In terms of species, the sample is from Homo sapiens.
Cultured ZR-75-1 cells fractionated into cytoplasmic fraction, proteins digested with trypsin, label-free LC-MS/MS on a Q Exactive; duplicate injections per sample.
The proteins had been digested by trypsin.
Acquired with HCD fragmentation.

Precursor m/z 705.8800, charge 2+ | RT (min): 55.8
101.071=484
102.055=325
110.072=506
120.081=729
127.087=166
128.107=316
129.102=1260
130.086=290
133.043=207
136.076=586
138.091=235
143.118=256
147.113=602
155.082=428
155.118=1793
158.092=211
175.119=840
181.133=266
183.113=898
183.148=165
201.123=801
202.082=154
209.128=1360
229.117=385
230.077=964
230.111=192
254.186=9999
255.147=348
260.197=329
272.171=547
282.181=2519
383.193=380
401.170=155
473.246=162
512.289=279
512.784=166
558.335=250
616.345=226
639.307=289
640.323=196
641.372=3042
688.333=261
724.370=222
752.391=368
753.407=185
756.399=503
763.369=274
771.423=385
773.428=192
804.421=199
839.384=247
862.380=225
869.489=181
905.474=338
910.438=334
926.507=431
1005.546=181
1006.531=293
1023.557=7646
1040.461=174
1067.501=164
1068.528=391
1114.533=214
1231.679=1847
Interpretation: [Acetyl]-M[Oxidation]VVPGLDGAQIPR (confidence 90%)
Mods: acetylation on the N-terminus and oxidation on M1
Precursor mass error: +8.3 ppm
Protein: Fatty acid synthase (FASN, P49327)
Position in protein: 1159-1171
Residues the ladder does not order: M1-V3, G8-I11
Labelled peaks:
imm. Q: 101.071
y1-NH3: 158.092
y1: 175.119
y2-NH3: 255.147
y2: 272.171
int(PGLD): 383.193
y6: 641.372
y7: 756.399
y8: 869.489
y9: 926.507
y10-H2O: 1005.546
y10-NH3: 1006.531
y10: 1023.557